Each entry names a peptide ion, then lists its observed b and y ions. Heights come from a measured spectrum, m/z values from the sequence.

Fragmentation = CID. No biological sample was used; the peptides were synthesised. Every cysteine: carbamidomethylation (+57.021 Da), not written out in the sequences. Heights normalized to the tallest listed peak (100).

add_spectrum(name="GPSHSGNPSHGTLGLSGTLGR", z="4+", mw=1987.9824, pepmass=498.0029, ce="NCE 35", mz=[155.081, 173.116, 175.119, 223.640, 232.140, 242.114, 252.150, 262.117, 295.666, 319.138, 320.142, 339.150, 345.224, 352.208, 379.172, 390.219, 410.527, 411.180, 419.230, 429.534, 437.261, 446.272, 466.204, 467.229, 487.785, 503.294, 508.221, 515.246, 516.296, 537.613, 548.929, 558.745, 583.299, 584.825, 586.624, 590.326, 612.310, 615.286, 628.341, 637.269, 643.797, 644.661, 700.339, 703.410, 734.322, 743.855, 760.431, 762.400, 772.366, 805.916, 821.354, 822.890, 879.432, 1031.584], intensity=[1, 1, 2, 2, 11, 1, 1, 1, 9, 1, 1, 1, 12, 2, 2, 1, 2, 3, 1, 8, 3, 10, 6, 19, 2, 8, 3, 2, 1, 2, 14, 2, 1, 2, 9, 9, 1, 8, 1, 5, 51, 38, 100, 1, 1, 12, 1, 1, 1, 1, 1, 3, 1, 1], label=["b2", "y3++", "y1", "y4++", "y2", "b3", "y5++", "b6++", "y6++", "b7++", "b10+++", "b11+++", "y3", "y7++", "b4", "y12+++", "b13+++", "b9++", "y13+++", "b14+++", "y9++", "y4", "b5", "b15+++", "y10++", "y5", "b11++", "b17+++", "y11++", "y17+++", "b18+++", "b12++", "y18+++", "y12++", "b19+++", "y6", "y19+++", "b13++", "y13++", "b7", "b14++", "y20+++", "b15++", "y7", "b8", "b16++", "y8", "y16++", "b17++", "y17++", "b9", "b18++", "b19++", "y11"])

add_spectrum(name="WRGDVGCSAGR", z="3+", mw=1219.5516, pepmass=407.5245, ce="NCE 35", mz=[116.574, 152.092, 172.097, 175.119, 195.608, 232.140, 258.122, 275.624, 303.178, 304.134, 307.656, 336.167, 343.188, 353.669, 390.210, 400.209, 411.182, 416.182, 439.693, 459.698, 495.217, 515.236, 517.743, 523.727, 550.240, 607.262, 614.305, 671.326, 706.330, 831.357, 878.378, 918.389], intensity=[1, 1, 1, 1, 6, 19, 1, 29, 33, 23, 9, 33, 4, 6, 100, 2, 1, 31, 3, 19, 13, 9, 9, 1, 23, 8, 21, 19, 1, 4, 1, 1], label=["y2++", "y3++", "b2++", "y1", "y4++", "y2", "b4++", "y5++", "y3", "y6++", "b5++", "b6++", "b2", "y7++", "y4", "b3", "y8++", "b7++", "y9++", "b8++", "b9++", "b4", "y10++", "b10++", "y5", "y6", "b5", "b6", "y7", "b7", "y9", "b8"])

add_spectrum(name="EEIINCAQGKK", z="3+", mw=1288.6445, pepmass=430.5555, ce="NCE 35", mz=[138.108, 147.113, 166.618, 230.648, 259.092, 266.166, 275.208, 332.229, 346.181, 403.203, 459.745, 485.261, 516.287, 531.325, 572.277, 599.304, 691.356, 759.334, 830.371, 918.483, 958.430, 1015.451], intensity=[1, 1, 1, 2, 1, 2, 1, 1, 10, 100, 93, 1, 57, 5, 6, 1, 1, 1, 1, 1, 1, 1], label=["y2++", "y1", "y3++", "y4++", "b2", "y5++", "y2", "y3", "y6++", "y7++", "y8++", "b4", "y9++", "y5", "b10++", "b5", "y6", "b6", "b7", "y8", "b8", "b9"])

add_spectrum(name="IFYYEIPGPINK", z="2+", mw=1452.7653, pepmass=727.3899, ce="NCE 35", mz=[261.156, 261.160, 313.187, 374.240, 424.223, 434.250, 471.293, 515.782, 528.314, 587.286, 597.314, 625.367, 670.848, 716.329, 738.451, 829.413, 867.493, 926.466, 983.487, 1030.557, 1080.540, 1193.620, 1193.624, 1307.667, 1340.688], intensity=[6, 6, 1, 1, 5, 1, 3, 1, 4, 3, 7, 100, 2, 17, 13, 46, 14, 3, 2, 14, 1, 21, 21, 1, 1], label=["y2", "b2", "y6++", "y3", "b3", "y8++", "y4", "y9++", "y5", "b4", "y10++", "y6", "y11++", "b5", "y7", "b6", "y8", "b7", "b8", "y9", "b9", "y10", "b10", "b11", "y11"])